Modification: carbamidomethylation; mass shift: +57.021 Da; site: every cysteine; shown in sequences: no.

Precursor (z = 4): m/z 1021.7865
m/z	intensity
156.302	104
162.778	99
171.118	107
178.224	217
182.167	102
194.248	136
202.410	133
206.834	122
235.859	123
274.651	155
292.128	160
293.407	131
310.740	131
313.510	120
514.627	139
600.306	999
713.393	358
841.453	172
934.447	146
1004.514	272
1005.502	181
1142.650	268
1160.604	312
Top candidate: KISIGGQTFPLPSPFLVMATQNPIEQEGVYQLPEAQR (prob. 60%)
Peak labels:
156.302	104	?
162.778	99	?
171.118	107	?
178.224	217	?
182.167	102	?
194.248	136	?
202.410	133	?
206.834	122	?
235.859	123	?
274.651	155	?
292.128	160	internal YQ
293.407	131	?
310.740	131	?
313.510	120	?
514.627	139	?
600.306	999	y5
713.393	358	y6
841.453	172	y7
934.447	146	?
1004.514	272	y8
1005.502	181	?
1142.650	268	b11
1160.604	312	y10

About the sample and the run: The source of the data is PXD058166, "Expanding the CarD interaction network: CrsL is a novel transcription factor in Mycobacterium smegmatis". Sample: Mycolicibacterium smegmatis. Sample details: material: cells; genotype: CarD-FLAG; treatment: anhydrotetracycline induction; dose: 1 ng/mL anhydrotetracycline; time: stationary phase (24 h); medium: Middlebrook 7H9 with 0.2% glycerol and 0.05% Tween 80; extract: anti-FLAG immunoprecipitation eluate. The enzyme used for digestion was trypsin. Recorded with HCD fragmentation (instrument: Orbitrap Fusion Lumos).